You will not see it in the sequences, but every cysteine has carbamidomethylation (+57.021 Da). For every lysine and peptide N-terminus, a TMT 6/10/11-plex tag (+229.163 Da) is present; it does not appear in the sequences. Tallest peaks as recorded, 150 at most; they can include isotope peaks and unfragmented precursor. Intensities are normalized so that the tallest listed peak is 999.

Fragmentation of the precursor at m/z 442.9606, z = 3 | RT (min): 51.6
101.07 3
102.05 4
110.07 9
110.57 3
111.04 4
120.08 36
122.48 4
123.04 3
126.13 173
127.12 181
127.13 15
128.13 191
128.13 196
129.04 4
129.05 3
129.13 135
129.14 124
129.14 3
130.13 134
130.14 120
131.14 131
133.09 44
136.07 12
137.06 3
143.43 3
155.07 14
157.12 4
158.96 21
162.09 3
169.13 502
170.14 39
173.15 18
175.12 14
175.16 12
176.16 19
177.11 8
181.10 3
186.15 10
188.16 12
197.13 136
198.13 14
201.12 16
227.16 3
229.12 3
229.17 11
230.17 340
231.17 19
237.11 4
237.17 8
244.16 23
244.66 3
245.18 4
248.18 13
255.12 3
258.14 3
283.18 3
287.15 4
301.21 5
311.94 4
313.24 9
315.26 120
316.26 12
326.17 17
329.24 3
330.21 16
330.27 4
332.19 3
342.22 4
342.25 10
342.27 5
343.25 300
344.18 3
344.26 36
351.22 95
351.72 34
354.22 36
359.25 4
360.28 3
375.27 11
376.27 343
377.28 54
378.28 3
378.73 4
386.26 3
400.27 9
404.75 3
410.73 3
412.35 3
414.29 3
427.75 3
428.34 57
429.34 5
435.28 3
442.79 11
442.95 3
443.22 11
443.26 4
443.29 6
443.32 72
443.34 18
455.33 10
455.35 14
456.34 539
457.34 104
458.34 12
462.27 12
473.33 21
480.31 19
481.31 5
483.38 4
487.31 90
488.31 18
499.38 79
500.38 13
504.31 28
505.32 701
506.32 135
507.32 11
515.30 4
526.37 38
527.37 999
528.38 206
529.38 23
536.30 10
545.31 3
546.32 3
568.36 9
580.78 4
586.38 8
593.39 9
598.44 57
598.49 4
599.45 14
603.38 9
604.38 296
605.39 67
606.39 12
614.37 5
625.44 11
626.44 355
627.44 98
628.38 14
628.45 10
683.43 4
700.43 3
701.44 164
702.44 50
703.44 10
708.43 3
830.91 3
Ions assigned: 376.27 y1 +K | 505.32 y2 +E | 604.38 y3 +V | 701.44 y4 +P | 351.22 y4^2 | 343.25 b1 +L | 456.34 b2 +L | 527.37 b3 +A | 626.44 b4 +V | 359.25 y1-NH3 | 487.31 y2-H2O | 244.16 y2-H2O^2 | 586.38 y3-H2O | 683.43 y4-H2O | 342.22 y4-H2O^2 | 315.26 a1 | 428.34 a2 | 499.38 a3 | 598.44 a4 | 169.13 int VP-CO | 197.13 int VP | 201.12 int VE-CO | 229.12 int VE | 326.17 int PVE | 102.05 imm E | 230.17 tag ion | 126.13 reporter ion | 127.12 reporter ion | 127.13 reporter ion | 128.13 reporter ion | 128.13 reporter ion | 129.13 reporter ion | 129.14 reporter ion | 129.14 reporter ion | 130.13 reporter ion | 130.14 reporter ion | 131.14 reporter ion | 170.14 int VP-CO iso1 | 198.13 int VP iso1 | 231.17 tag ion iso1 | 244.66 y2-H2O^2 iso1 | 316.26 a1 iso1 | 344.26 b1 iso1 | 351.72 y4^2 iso1 | 377.28 y1 iso1 | 378.28 y1 iso2 | 429.34 a2 iso1 | 457.34 b2 iso1 | 458.34 b2 iso2 | 488.31 y2-H2O iso1 | 500.38 a3 iso1 | 506.32 y2 iso1 | 507.32 y2 iso2 | 528.38 b3 iso1 | 529.38 b3 iso2 | 599.45 a4 iso1 | 605.39 y3 iso1 | 606.39 y3 iso2 | 627.44 b4 iso1 | 628.45 b4 iso2 | 702.44 y4 iso1 | 703.44 y4 iso2
Candidates:
* LLAVPVEK, probability 99%
Mods: only the fixed ones | Formula: C57[13C]8H113N11[15N]2O15 | Precursor error: -6.7 ppm | Bond coverage: 7 of 7 | Protein: WD repeat and HMG-box DNA-binding protein 1 (Wdhd1, P59328) | Protein's organism: Mus musculus | Neutral mass: 1325.860 Da

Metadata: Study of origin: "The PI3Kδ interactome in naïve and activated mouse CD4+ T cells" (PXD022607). Biological source: Mus musculus. Sample details: material: CD4+ T cell blasts; extract: streptavidin affinity purification; mixed: p110δ-AviTag vs control pull-down, unstimulated vs TCR-stimulated. Cleaved with trypsin. Tandem mass spectra were obtained on Q Exactive Plus by means of HCD fragmentation.